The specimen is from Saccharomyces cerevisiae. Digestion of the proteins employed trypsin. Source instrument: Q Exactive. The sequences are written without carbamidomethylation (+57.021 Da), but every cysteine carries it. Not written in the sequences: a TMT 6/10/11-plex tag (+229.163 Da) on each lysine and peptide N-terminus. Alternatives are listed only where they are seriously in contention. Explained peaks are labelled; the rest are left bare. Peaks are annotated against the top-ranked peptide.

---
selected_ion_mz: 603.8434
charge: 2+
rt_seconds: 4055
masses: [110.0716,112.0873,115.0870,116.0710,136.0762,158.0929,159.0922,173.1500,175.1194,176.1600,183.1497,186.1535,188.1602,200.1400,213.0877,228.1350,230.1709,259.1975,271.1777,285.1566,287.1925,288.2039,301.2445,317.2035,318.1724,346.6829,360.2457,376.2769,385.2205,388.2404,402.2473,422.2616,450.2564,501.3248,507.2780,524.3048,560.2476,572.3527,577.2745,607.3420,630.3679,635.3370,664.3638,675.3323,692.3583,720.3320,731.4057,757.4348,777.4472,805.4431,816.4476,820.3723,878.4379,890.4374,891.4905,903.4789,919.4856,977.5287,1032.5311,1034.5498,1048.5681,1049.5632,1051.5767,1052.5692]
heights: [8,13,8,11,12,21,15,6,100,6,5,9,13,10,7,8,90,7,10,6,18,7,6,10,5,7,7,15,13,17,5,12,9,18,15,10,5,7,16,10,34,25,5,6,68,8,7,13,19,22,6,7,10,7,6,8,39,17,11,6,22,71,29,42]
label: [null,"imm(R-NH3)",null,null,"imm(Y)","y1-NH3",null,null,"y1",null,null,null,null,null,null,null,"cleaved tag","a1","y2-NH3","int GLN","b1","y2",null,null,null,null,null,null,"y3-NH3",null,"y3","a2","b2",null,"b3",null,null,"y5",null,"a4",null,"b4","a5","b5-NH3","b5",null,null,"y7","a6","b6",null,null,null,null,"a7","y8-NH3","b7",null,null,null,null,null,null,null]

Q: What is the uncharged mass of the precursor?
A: First m/z − 1.00728, then × 2: 1205.672 Da.

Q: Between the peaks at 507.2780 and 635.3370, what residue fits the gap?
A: Subtraction gives 128.0590, which matches the residue mass of glutamine (Q) (128.0586).

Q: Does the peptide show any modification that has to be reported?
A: No, there is none to report.

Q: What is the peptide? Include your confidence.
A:
  GYGQGLNLR, 99%

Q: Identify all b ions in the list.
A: b1, b2, b3, b4, b5, b6 and b7.